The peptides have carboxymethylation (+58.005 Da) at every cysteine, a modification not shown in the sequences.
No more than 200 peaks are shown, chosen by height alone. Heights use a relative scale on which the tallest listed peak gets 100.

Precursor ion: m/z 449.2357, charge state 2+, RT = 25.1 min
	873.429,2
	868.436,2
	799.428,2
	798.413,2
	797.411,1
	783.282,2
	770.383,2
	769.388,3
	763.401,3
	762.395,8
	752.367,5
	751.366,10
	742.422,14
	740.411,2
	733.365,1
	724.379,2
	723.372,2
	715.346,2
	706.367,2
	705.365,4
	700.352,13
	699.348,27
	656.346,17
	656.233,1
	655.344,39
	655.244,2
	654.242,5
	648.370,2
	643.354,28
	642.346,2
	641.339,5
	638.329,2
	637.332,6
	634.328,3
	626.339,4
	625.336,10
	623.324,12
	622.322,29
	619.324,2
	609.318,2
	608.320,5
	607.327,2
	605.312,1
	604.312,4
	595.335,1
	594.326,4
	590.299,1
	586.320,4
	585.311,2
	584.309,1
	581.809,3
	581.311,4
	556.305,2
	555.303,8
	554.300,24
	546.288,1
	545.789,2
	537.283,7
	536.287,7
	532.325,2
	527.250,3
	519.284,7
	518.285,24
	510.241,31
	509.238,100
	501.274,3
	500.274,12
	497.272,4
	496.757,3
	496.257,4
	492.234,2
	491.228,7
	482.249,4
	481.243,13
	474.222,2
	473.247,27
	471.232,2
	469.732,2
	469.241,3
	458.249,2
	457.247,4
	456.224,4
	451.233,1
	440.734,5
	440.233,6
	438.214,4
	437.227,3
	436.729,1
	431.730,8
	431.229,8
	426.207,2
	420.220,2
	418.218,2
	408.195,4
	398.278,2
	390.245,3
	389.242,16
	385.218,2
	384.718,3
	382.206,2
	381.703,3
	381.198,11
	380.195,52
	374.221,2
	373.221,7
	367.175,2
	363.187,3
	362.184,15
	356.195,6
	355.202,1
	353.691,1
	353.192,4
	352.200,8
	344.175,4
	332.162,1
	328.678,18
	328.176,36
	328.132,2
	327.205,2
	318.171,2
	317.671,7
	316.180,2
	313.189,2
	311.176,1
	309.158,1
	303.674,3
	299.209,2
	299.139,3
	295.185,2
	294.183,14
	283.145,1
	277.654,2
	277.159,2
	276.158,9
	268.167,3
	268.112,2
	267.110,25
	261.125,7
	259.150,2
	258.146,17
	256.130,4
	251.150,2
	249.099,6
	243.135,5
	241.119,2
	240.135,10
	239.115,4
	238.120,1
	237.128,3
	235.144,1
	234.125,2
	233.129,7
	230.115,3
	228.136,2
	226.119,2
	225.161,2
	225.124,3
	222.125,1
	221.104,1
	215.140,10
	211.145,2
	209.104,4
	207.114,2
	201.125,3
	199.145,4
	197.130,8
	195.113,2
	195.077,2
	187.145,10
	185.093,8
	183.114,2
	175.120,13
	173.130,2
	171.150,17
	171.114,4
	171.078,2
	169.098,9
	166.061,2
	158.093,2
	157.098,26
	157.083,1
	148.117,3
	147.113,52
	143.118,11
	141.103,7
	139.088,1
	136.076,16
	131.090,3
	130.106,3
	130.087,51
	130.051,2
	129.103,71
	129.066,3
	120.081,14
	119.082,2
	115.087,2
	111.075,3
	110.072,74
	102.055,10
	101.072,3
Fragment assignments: 147.113 y1+ | 276.158 y2+ | 389.242 y3+ | 518.285 y4+ | 655.344 y5+ | 328.176 y5++ | 384.718 y6++ | 130.051 b1+ | 243.135 b2+ | 380.195 b3+ | 509.238 b4+ | 622.322 b5+ | 751.366 b6+ | 129.103 y1-H2O+ | 130.087 y1-NH3+ | 258.146 y2-H2O+ | 500.274 y4-H2O+ | 637.332 y5-H2O+ | 225.124 b2-H2O+ | 362.184 b3-H2O+ | 491.228 b4-H2O+ | 604.312 b5-H2O+ | 102.055 a1+ | 215.140 a2+ | 352.200 a3+ | 481.243 a4+ | 594.326 a5+ | 723.372 a6+ | 440.233 precursor-H2O++ | 239.115 internal-HE-CO | 249.099 internal-HE-H2O | 251.150 internal-IH | 267.110 internal-HE | 110.072 H immonium | 111.075 H immonium 13C | 130.106 y1-H2O+ 13C | 131.090 y1-NH3+ 13C | 148.117 y1+ 13C | 259.150 y2-H2O+ 13C | 268.112 internal-HE 13C | 277.159 y2+ 13C | 328.678 y5++ 13C | 363.187 b3-H2O+ 13C | 381.198 b3+ 13C | 385.218 y6++ 13C | 390.245 y3+ 13C | 440.734 precursor-H2O++ 13C | 482.249 a4+ 13C | 492.234 b4-H2O+ 13C | 501.274 y4-H2O+ 13C | 510.241 b4+ 13C | 519.284 y4+ 13C | 595.335 a5+ 13C | 605.312 b5-H2O+ 13C | 623.324 b5+ 13C | 656.346 y5+ 13C | 724.379 a6+ 13C | 752.367 b6+ 13C
Possible identities:
* (fo)-TIHELEK: 0.80
* T(fo)IHELEK: 0.10
The doubt is over which residue is modified.
Precursor neutral mass: 896.457 Da

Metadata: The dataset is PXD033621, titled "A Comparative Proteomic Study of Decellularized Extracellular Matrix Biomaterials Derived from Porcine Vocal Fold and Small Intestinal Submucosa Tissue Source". The sample under study is from Sus scrofa. Experimental condition: material: vocal fold; treatment: decellularized. Proteins were cut into peptides with trypsin. The mass spectrometer was Orbitrap Fusion.